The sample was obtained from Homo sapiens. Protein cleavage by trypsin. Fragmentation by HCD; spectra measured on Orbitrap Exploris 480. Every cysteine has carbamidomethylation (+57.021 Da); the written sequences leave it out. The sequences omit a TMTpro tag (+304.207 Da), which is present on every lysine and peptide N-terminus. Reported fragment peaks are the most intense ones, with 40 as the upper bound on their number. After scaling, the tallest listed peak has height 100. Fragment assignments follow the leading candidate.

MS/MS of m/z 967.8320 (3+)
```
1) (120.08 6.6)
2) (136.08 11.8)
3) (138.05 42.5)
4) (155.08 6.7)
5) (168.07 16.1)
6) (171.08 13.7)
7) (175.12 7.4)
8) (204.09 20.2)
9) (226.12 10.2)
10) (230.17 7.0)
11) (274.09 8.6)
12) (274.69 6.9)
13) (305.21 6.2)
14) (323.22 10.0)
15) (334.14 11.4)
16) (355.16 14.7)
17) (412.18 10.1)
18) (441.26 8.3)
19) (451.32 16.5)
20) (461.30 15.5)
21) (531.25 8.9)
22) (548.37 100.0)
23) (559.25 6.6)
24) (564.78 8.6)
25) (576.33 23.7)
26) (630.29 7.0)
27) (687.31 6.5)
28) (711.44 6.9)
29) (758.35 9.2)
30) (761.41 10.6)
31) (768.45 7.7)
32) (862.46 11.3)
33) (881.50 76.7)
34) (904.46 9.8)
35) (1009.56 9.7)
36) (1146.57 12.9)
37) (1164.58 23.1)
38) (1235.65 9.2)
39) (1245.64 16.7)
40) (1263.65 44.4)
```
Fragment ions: {"120.08": "immonium F", "136.08": "immonium Y", "155.08": "internal PG", "171.08": "internal P(ox)G", "226.12": "internal PGA", "274.69": "y2++", "305.21": "intact tag", "334.14": "internal EGF", "355.16": "internal PGAE", "412.18": "internal PGAEG", "441.26": "y5++", "451.32": "y1", "461.30": "b2", "548.37": "y2", "559.25": "internal PGAEGF", "576.33": "b3", "711.44": "y3", "761.41": "b5", "768.45": "y4", "862.46": "b6", "881.50": "y5", "1009.56": "y7", "1146.57": "b10-H2O", "1164.58": "b10", "1235.65": "a11", "1245.64": "b11-H2O", "1263.65": "b11"}
ID: GVDGQTGSGTVPGAEGFAGAP(ox)GYPK
Match probability: 0.90
Mods: oxidation on P21; Chemical formula: C115[13C]14H199N29[15N]4O42; Calculated monoisotopic mass: 2900.4801 Da; Mass error: -2.1 ppm; Explained intensity: 75%; Bond coverage: 12 of 24; Organism: Homo sapiens; Precursor neutral mass: 2900.474 Da; Stretches of unproven order: G1-V2, G4-Q5, G7-T10, P12-A18, G19-A20